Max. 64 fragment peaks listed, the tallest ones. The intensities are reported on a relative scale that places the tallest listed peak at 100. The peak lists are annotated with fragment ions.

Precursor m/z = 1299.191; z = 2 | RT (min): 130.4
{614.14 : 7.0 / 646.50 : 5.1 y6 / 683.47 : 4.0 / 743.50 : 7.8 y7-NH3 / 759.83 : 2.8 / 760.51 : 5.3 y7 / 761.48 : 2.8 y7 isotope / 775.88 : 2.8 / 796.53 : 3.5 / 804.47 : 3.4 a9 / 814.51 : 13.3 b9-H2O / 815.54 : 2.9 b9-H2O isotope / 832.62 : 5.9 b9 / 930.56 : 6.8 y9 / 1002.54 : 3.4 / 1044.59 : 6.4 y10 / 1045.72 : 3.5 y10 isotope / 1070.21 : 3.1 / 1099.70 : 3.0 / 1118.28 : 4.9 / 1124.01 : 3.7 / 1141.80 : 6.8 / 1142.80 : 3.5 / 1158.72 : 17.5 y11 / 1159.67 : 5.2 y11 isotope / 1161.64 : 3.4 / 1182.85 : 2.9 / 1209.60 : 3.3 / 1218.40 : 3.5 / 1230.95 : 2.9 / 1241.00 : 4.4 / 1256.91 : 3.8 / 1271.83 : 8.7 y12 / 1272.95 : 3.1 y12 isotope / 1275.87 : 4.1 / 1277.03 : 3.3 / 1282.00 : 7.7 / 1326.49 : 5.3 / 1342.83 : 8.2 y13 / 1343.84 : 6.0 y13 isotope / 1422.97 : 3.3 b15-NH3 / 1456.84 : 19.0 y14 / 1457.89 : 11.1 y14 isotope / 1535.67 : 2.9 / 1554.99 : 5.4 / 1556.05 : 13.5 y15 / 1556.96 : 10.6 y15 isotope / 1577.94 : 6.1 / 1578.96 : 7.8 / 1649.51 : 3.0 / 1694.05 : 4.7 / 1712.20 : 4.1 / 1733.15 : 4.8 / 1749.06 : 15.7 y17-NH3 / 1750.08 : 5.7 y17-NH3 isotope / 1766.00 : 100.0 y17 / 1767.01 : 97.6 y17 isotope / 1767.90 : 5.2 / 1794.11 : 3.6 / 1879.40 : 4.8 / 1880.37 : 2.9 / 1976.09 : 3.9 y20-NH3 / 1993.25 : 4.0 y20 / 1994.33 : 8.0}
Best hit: FEASVAGGIPIVNAINNGLNANNISK [90%]
PTMs: none; Share of listed intensity explained: 72%; Bonds covered: 11 of 25; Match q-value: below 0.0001; From protein: Homoserine dehydrogenase (metL, A0A0H3K8E1); Location: 128-153; Order not fixed by the main ion series: F1-A6, G7-I9, P10-I11, G18-L19, A21-K26

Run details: The sample comes from Staphylococcus aureus subsp. aureus str. Newman. Sample details: strain: Newman; material: cells; medium: chemically defined medium without methionine; treatment: methionine addition after methionine deprivation; dose: 10 mM methionine; time: 240 min after methionine addition; method: Orbitrap Elite, label-free. The digesting enzyme was trypsin. The fragmentation method was CID. The fragment scans are low resolution (about ±0.5 m/z).